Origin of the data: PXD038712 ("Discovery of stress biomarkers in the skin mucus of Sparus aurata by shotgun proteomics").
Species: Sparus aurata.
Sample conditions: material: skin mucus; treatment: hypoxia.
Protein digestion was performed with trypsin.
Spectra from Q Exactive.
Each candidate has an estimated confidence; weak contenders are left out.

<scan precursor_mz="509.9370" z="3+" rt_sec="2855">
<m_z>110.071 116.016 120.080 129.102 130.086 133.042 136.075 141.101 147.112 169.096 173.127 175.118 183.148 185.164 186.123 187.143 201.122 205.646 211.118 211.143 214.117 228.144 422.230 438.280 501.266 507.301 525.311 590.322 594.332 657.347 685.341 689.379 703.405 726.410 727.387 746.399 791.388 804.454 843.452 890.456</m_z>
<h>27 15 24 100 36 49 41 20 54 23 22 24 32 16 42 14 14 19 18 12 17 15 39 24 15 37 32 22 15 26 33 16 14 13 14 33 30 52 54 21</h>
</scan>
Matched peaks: {"147.112": "y(1) +K", "689.379": "y(7)", "746.399": "y(8) +G", "843.452": "y(9) +P", "422.230": "y(9)++", "228.144": "b(2) +AR", "438.280": "b(4) +PL", "525.311": "b(5) +S", "685.341": "b(6) +C(+57.02)", "129.102": "y(1)-H2O", "130.086": "y(1)-NH3", "211.118": "b(2)-NH3", "507.301": "b(5)-H2O", "657.347": "a(6)", "133.042": "immonium C(cam)"}
Candidate: ARPLSC(+57.02)PGSDLAGVK - secure, 99%
Elemental formula: C64H110N20O21S | Precursor error: +1.1 ppm | Share of listed intensity explained: 50% | Bonds covered: 7 of 14 | Protein: Apoptosis inducing factor mitochondria associated 4 (aifm4, A0A671XKV5) | Position in protein: 243-257 | Taxon: Sparus aurata | Precursor neutral mass: 1526.789 Da